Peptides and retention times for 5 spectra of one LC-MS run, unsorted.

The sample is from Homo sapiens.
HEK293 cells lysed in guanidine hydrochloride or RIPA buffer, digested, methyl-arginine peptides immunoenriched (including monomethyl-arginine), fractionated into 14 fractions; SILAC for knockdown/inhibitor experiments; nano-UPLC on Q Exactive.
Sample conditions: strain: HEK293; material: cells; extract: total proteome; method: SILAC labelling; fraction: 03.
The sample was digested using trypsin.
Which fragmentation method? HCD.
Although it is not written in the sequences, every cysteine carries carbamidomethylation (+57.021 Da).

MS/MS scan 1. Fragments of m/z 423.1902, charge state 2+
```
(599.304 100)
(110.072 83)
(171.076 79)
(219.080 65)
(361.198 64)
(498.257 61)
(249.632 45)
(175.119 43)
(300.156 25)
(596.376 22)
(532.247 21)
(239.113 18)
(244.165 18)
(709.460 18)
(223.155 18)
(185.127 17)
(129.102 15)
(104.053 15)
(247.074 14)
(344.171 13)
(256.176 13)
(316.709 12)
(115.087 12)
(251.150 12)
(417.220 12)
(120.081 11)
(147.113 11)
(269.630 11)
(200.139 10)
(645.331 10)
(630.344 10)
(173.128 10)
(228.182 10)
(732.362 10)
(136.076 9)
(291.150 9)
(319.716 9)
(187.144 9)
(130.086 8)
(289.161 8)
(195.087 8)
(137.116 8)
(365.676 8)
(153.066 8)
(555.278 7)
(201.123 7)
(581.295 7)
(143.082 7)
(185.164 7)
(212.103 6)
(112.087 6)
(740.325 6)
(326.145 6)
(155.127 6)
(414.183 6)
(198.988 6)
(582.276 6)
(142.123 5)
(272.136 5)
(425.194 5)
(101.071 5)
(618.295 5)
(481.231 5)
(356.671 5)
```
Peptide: DMTHWR
Posterior probability: 99%
Also possible: none found
Matched peaks:
ion	m/z
imm M	104.05
imm H	110.07
imm R-NH3	112.09
y1	175.12
a2	219.08
TH internal	239.11
b2	247.07
y4-H2O++	291.15
y4++	300.16
y2-NH3	344.17
y5-H2O++	356.67
y2	361.20
y5++	365.68
precursor-H2O++	414.18
THW internal	425.19
y3-NH3	481.23
y3	498.26
y4-H2O	581.30
y4-NH3	582.28
y4	599.30
Eluted at 17.6 min

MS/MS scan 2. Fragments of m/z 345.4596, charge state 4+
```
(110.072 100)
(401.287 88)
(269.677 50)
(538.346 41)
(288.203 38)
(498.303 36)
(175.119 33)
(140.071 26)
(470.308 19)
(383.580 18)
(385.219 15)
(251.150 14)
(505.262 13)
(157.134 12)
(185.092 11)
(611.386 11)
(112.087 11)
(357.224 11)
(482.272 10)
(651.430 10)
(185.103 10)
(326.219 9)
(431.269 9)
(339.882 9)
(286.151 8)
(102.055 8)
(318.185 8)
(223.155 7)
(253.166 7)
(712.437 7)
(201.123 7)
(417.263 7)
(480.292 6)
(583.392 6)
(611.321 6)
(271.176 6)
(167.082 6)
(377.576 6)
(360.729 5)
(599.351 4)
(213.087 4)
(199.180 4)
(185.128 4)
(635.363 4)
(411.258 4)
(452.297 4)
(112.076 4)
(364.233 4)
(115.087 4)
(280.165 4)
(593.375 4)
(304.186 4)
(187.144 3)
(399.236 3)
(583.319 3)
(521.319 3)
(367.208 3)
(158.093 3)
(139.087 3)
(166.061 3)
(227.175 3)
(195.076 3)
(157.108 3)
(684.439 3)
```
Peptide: ETLREVLHLLR
Posterior probability: 99%
Also possible: none found
Matched peaks:
ion	m/z
a1	102.06
imm H	110.07
imm R-NH3	112.09
y1-H2O	157.11
y1-NH3	158.09
y1	175.12
LL-CO internal	199.18
b2-H2O	213.09
LH-CO internal	223.16
LL internal	227.18
LH internal	251.15
y4++	269.68
y2-NH3	271.18
RE internal	286.15
y2	288.20
y5++	326.22
LHL internal	364.23
REV-H2O internal	367.21
y9+++	383.58
REV internal	385.22
LRE internal	399.24
y3	401.29
y10+++	417.26
y7-H2O++	431.27
b4-H2O	482.27
LREV internal	498.30
y4-NH3	521.32
y4	538.35
b5-H2O	611.32
y5	651.43
Eluted at 53.3 min

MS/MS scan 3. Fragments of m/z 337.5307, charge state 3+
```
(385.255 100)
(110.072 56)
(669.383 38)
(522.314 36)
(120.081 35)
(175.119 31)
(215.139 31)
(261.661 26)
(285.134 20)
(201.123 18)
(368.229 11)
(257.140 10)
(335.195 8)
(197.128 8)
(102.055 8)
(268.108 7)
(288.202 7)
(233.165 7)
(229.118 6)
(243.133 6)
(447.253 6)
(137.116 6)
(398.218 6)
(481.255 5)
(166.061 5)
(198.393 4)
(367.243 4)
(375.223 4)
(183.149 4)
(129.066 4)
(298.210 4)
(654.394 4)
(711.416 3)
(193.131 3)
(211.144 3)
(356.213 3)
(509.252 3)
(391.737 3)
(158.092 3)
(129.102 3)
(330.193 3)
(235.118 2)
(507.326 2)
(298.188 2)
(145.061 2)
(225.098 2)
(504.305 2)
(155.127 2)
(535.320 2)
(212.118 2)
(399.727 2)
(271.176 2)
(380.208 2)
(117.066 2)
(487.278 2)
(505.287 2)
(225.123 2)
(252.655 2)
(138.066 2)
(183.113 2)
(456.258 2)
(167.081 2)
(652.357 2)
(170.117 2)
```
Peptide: VEIFHPLR
Posterior probability: 99%
Also possible: none found
Matched peaks:
ion	m/z
imm E	102.06
imm H	110.07
imm F	120.08
y1-NH3	158.09
y1	175.12
PL-CO internal	183.15
y3++	193.13
a2	201.12
PL internal	211.14
EI-CO internal	215.14
EI-H2O internal	225.12
b2	229.12
HP internal	235.12
EI internal	243.13
FH-CO internal	257.14
y4++	261.66
y2-NH3	271.18
FH internal	285.13
y2	288.20
y5++	335.20
y3-H2O	367.24
y3-NH3	368.23
y3	385.26
y6++	391.74
IFH internal	398.22
y7-H2O++	447.25
y7++	456.26
y4-H2O	504.31
y4-NH3	505.29
y4	522.31
y5-NH3	652.36
y5	669.38
Eluted at 34.1 min

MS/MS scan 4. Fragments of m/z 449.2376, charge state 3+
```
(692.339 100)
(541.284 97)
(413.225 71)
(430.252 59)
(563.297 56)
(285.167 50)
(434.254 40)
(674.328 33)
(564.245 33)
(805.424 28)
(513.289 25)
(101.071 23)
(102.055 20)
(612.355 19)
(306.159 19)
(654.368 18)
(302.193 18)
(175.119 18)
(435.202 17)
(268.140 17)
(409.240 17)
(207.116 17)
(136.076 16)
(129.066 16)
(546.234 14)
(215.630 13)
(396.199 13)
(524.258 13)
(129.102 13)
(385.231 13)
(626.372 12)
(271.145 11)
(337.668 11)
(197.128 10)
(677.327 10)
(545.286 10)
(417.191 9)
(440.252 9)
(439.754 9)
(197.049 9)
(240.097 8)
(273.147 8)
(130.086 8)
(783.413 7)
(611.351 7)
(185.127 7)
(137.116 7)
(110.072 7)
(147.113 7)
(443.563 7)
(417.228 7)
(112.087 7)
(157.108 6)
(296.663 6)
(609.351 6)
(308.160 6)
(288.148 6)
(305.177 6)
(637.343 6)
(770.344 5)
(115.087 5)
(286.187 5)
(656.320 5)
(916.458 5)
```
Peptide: RQQQLEEMRK
Posterior probability: 99%
Also possible: none found
Matched peaks:
ion	m/z
imm Q	101.07
imm E	102.06
imm R-NH3	112.09
y1-H2O	129.10
y1-NH3	130.09
y1	147.11
b3++	207.12
b2-NH3	268.14
b4++	271.15
y4-H2O++	273.15
b2	285.17
y2-NH3	286.19
MR internal	288.15
y5-H2O++	337.67
a3	385.23
b3-NH3	396.20
b3	413.23
EMR internal	417.19
y3-NH3	417.23
y3	434.25
precursor-NH3+++	443.56
a4	513.29
b4-NH3	524.26
b4	541.28
y4-H2O	545.29
EEMR internal	546.23
y4	563.30
a5	626.37
b5-NH3	637.34
b5	654.37
y5-H2O	674.33
y5	692.34
b6	783.41
y6	805.42
y7-NH3	916.46
Eluted at 7.1 min

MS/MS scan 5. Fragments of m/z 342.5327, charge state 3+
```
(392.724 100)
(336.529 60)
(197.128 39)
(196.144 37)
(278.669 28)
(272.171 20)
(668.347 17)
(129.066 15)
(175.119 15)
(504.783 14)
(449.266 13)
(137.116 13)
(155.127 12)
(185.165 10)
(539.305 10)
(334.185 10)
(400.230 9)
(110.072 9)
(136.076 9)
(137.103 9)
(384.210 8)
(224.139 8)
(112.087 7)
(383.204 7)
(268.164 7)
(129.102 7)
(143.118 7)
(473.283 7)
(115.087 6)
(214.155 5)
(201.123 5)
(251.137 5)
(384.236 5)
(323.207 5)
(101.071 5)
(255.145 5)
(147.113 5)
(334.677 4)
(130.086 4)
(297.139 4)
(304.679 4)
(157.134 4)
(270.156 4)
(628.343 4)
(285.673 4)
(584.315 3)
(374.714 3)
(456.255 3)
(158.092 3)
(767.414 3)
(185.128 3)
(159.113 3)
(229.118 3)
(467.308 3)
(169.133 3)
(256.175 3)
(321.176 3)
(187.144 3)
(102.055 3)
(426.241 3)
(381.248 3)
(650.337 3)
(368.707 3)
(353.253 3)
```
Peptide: QIVERQPR
Posterior probability: 99%
Also possible: none found
Matched peaks:
ion	m/z
a1	101.07
imm E	102.06
imm R-NH3	112.09
y1-NH3	158.09
y1	175.12
VE-CO internal	201.12
a2	214.16
b2-H2O	224.14
VE internal	229.12
y2-NH3	255.15
y4-NH3++	270.16
y2	272.17
y4++	278.67
b5-H2O++	304.68
b3-H2O	323.21
y5-H2O++	334.19
y5-NH3++	334.68
precursor-H2O+++	336.53
b6-H2O++	368.71
y3-NH3	383.20
y6-NH3++	384.21
y6++	392.72
y3	400.23
b7++	426.24
y7++	449.27
y4-NH3	539.31
y5-NH3	668.35
y6-NH3	767.41
Eluted at 6.8 min